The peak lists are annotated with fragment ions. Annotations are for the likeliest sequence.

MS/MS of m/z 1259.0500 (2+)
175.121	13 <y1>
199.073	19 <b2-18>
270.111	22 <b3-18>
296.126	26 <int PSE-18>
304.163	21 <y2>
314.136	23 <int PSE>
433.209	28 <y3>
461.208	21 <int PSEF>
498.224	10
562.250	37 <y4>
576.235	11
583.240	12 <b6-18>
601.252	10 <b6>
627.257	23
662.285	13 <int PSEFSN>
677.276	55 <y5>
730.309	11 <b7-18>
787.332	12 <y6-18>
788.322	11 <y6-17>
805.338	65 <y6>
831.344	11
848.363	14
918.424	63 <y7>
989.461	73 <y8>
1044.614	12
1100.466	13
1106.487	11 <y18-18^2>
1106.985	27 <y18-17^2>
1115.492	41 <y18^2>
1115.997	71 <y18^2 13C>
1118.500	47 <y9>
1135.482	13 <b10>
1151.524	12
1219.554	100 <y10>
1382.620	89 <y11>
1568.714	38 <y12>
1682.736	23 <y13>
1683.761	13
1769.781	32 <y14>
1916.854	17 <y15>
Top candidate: DTAPSEFSNWYTEALQDEEER
Est. probability: 0.99
Source protein: Melanoma-associated antigen B10 (MAGEB10, Q96LZ2) | Residues: 297-317 | Organism: Homo sapiens | Residues the ladder does not order: D1-A3, P4-E6

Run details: Material from Homo sapiens was analysed. The data were collected using HCD fragmentation.